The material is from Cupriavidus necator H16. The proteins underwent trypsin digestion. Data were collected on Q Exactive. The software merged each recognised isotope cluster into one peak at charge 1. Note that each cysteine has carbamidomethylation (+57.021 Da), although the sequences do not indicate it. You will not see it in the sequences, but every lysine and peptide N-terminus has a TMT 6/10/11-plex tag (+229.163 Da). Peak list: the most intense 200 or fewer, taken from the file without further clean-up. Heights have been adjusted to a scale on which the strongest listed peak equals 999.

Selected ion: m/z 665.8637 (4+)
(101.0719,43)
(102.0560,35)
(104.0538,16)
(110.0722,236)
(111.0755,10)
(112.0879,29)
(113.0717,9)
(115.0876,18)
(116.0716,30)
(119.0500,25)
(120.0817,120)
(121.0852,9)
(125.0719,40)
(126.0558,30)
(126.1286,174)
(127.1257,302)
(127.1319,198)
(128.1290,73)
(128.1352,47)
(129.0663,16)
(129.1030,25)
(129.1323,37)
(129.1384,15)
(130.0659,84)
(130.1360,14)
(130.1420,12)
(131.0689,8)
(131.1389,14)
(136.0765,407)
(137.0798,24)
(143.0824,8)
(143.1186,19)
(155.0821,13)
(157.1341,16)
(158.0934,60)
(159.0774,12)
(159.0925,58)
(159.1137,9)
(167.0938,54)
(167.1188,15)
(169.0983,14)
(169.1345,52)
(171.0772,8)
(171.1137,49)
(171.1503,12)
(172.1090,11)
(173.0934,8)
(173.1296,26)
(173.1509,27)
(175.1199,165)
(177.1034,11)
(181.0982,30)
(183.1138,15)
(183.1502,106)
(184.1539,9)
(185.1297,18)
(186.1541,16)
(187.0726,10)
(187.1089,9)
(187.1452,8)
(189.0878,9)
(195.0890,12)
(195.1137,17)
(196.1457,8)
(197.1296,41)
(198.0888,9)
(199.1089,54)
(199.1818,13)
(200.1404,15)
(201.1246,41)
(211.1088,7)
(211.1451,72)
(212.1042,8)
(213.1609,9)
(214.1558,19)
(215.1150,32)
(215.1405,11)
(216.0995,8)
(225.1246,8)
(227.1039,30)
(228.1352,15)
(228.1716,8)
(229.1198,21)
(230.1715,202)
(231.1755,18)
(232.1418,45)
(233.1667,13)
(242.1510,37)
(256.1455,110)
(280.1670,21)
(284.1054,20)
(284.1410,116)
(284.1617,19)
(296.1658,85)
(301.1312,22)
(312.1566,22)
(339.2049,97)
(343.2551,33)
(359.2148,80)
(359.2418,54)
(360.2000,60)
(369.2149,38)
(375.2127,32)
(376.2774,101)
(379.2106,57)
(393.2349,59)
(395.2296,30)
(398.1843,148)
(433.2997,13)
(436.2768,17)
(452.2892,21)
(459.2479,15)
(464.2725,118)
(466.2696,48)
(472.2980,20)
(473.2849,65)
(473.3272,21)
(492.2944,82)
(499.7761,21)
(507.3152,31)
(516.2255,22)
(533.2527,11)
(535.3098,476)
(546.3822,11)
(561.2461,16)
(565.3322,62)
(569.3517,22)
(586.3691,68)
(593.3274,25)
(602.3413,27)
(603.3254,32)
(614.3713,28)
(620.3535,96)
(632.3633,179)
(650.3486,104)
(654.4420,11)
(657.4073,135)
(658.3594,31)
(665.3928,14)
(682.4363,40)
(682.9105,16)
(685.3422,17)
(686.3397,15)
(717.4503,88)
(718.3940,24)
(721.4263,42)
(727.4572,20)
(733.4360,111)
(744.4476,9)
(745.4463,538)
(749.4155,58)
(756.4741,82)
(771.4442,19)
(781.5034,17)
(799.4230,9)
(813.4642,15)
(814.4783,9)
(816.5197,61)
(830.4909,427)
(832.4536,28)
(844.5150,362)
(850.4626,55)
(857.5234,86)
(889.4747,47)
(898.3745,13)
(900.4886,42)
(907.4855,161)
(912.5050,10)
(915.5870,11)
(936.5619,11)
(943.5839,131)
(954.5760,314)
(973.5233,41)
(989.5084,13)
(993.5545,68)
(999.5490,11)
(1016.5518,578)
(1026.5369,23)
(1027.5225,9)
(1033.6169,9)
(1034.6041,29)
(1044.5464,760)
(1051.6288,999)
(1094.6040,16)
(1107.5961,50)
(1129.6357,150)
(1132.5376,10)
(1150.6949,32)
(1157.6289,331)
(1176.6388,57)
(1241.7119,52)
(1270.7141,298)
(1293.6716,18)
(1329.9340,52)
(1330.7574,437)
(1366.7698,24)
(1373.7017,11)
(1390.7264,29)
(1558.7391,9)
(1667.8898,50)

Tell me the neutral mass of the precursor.
The m/z less the proton mass (1.00728), all multiplied by 4, is 2659.426 Da.

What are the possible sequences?
#1 EPHGVTGHIIPWNYPLQIFGR, 0.99

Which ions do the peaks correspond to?
y1 at 175.1199 | y2 at 232.1418 | y3 at 379.2106 | y4 at 492.2944 | y5 at 620.3535 | y6 at 733.4360 | y7 at 830.4909 | y8 at 993.5545 | y9 at 1107.5961 | y10 at 1293.6716 | y11 at 1390.7264 | b1 at 359.2148 | b3 at 593.3274 | b4 at 650.3486 | b5 at 749.4155 | b5^2 at 375.2127 | b6 at 850.4626 | b7 at 907.4855 | b8 at 1044.5464 | b9 at 1157.6289 | b10 at 1270.7141 | b13 at 1667.8898 | y1-NH3 at 158.0934 | y2-NH3 at 215.1150 | y5-NH3 at 603.3254 | y7-NH3 at 813.4642 | y11-NH3 at 1373.7017 | b6-H2O at 832.4536 | b7-H2O at 889.4747 | b8-H2O at 1026.5369 | a3 at 565.3322 | a5 at 721.4263 | a8 at 1016.5518 | a9 at 1129.6357 | internal PLQ at 339.2049 | internal PWN at 398.1843 | internal PLQI at 452.2892 | internal PWNY at 561.2461 | imm Q at 101.0719 | imm E at 102.0560 | imm H at 110.0722 | imm R-NH3 at 112.0879 | imm F at 120.0817 | imm Y at 136.0765 | imm W at 159.0925 | whole tag at 230.1715 | reporter at 126.1286 | reporter at 127.1257 | reporter at 127.1319 | reporter at 128.1290 | reporter at 128.1352 | reporter at 129.1323 | reporter at 129.1384 | reporter at 130.1360 | reporter at 130.1420 | reporter at 131.1389 | imm H+i at 111.0755 | imm F+i at 121.0852 | imm Y+i at 137.0798 | whole tag+i at 231.1755

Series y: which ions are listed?
y1, y2, y3, y4, y5, y6, y7, y8, y9, y10 and y11.